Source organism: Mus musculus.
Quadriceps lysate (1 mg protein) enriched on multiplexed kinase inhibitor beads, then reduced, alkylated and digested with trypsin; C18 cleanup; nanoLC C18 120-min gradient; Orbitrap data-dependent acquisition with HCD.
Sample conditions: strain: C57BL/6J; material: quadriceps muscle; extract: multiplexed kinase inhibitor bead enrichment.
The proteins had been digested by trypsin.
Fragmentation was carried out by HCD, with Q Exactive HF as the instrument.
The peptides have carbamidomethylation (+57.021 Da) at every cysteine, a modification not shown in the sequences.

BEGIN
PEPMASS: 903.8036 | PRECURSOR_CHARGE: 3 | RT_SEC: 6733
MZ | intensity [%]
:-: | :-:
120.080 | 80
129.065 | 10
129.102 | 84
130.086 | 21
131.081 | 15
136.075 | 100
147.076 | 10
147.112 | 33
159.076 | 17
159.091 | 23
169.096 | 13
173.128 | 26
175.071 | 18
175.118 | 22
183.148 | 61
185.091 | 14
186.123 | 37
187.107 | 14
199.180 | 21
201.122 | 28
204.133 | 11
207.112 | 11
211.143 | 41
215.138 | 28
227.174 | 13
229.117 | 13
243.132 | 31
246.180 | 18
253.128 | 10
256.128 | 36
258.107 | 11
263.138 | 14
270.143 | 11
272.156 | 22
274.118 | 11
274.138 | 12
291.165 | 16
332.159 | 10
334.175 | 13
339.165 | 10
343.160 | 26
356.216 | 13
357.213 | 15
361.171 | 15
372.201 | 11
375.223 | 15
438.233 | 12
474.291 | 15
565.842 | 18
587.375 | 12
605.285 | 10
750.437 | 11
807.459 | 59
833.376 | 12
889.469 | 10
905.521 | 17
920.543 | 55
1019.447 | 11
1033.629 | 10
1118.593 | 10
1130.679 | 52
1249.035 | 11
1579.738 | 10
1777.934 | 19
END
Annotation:
| m/z | ion |
|---|---|
| 147.112 | y1+ |
| 246.180 | y2+ |
| 375.223 | y3+ |
| 474.291 | y4+ |
| 587.375 | y5+ |
| 750.437 | y6+ |
| 807.459 | y7+ |
| 920.543 | y8+ |
| 1033.629 | y9+ |
| 1130.679 | y10+ |
| 565.842 | y10++ |
| 1777.934 | y17+ |
| 889.469 | y17++ |
| 1118.593 | y21++ |
| 175.071 | b2+ |
| 274.138 | b3+ |
| 361.171 | b4+ |
| 1579.738 | b16+ |
| 129.102 | y1-H2O+ |
| 130.086 | y1-NH3+ |
| 357.213 | y3-H2O+ |
| 256.128 | b3-H2O+ |
| 343.160 | b4-H2O+ |
| 147.076 | a2+ |
| 169.096 | PA internal |
| 173.128 | SL-CO internal |
| 183.148 | PI-CO internal |
| 185.091 | SP internal |
| 186.123 | GK internal |
| 187.107 | SV internal |
| 199.180 | II-CO internal |
| 201.122 | SL internal |
| 211.143 | PI internal |
| 227.174 | II internal |
| 229.117 | VE internal |
| 274.118 | SW internal |
| 332.159 | PAY internal |
| 334.175 | IGY internal |
| 372.201 | WGK internal |
| 136.075 | imm Y |
| 159.091 | imm W |
First choice: SSVSLSWGKPAYDGGSPIIGYLVEVK [0.99]
Molecular formula: C125H193N29O38 | Mass error: -6.3 ppm | Cleavages seen: 15 of 25